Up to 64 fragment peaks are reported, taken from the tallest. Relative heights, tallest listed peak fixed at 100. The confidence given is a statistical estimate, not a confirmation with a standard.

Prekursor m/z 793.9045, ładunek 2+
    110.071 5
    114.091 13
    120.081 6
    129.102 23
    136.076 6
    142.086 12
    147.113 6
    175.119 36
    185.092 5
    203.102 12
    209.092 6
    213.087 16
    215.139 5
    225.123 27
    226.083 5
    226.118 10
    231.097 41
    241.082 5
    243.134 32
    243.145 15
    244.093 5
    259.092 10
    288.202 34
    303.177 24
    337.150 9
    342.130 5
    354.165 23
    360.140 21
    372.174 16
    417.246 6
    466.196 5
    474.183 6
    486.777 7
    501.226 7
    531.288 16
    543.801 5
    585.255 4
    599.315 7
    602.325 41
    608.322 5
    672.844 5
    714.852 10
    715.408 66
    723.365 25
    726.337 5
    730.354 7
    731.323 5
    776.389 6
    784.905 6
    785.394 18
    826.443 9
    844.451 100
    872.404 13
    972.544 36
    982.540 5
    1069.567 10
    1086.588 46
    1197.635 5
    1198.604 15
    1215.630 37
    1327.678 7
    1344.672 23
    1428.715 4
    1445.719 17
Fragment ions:
* 175.119 = y1
* 288.202 = y2
* 417.246 = y3
* 531.288 = y4
* 602.325 = y5
* 715.408 = y6
* 844.451 = y7
* 972.544 = y8
* 486.777 = y8^2
* 1086.588 = y9
* 543.801 = y9^2
* 1215.630 = y10
* 608.322 = y10^2
* 1344.672 = y11
* 672.844 = y11^2
* 1445.719 = y12
* 723.365 = y12^2
* 142.086 = b1
* 243.134 = b2
* 372.174 = b3
* 872.404 = b7
* 826.443 = y7-H2O
* 1069.567 = y9-NH3
* 1198.604 = y10-NH3
* 599.315 = y10-H2O^2
* 714.852 = y12-NH3^2
* 225.123 = b2-H2O
* 354.165 = b3-H2O
* 114.091 = a1
* 215.139 = a2
* 784.905 = parent-H2O^2
* 785.394 = parent-NH3^2
* 203.102 = int(TE-CO)
* 213.087 = int(TE-H2O)
* 226.083 = int(EN-H2O)
* 231.097 = int(TE)
* 241.082 = int(EE-H2O)
* 243.145 = int(NK)
* 244.093 = int(EN)
* 259.092 = int(EE)
* 342.130 = int(TEE-H2O)
* 360.140 = int(TEE)
* 474.183 = int(TEEN)
* 501.226 = int(EENK)
Suggested sequence: (+42.01)-VTEENKELANELR
Confidence: 0.99
Competing matches: n/a
Mods: acetylation on the N-terminus
Molecular formula: C66H111N19O26
Calculated mass: 1585.7948 Da
Bonds covered: 12 of 12
Neutral mass: 1585.794 Da
Order taken from the database: none

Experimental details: The specimen is from Homo sapiens. Conditions of this sample: clinical group: histologically normal; time: adult; material: platelets; extract: SDS-PAGE gel protein fractionation; method: gel fractionation, LTQ Orbitrap Elite; fraction: 03. Digestion of the proteins employed trypsin. The fragments were produced by HCD.